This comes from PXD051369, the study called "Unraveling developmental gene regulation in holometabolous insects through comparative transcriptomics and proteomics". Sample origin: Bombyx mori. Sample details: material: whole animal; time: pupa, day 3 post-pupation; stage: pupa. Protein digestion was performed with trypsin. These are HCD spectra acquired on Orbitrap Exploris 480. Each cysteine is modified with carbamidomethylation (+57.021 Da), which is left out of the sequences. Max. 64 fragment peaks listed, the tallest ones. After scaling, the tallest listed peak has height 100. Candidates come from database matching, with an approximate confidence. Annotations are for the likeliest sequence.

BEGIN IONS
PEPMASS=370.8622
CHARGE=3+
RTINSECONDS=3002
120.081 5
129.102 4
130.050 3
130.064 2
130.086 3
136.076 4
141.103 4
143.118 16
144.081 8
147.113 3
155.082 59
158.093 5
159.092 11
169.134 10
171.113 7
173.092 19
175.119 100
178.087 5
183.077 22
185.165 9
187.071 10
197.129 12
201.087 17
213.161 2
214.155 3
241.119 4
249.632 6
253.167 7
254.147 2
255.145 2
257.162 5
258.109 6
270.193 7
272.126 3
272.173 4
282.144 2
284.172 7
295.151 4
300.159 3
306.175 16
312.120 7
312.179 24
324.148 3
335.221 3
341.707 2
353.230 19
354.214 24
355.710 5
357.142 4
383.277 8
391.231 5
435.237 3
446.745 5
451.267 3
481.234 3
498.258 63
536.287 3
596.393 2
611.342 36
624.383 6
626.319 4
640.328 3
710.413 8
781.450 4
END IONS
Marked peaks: 143.12 int(AV-CO), 158.09 y1-NH3, 159.09 imm W, 171.11 int(AV), 173.09 a2, 175.12 y1, 183.08 b2-H2O, 185.17 int(VI-CO), 201.09 b2, 213.16 int(VI), 241.12 y3-NH3++, 249.63 y3++, 272.13 int(AEA), 295.15 y2-NH3, 306.18 y4++, 312.12 b3-H2O, 312.18 y2, 324.15 int(WH), 355.71 y5++, 391.23 y6++, 446.75 y7-H2O++, 481.23 y3-NH3, 498.26 y3, 611.34 y4, 710.41 y5, 781.45 y6
Top hit: EAEAVIWHR - high, 99%
Modifications: none | Molecular formula: C50H75N15O14 | Calculated monoisotopic mass: 1109.5618 Da | Precursor mass error: +2.7 ppm | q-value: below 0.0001 | Residues whose order the peaks leave open: E1-A2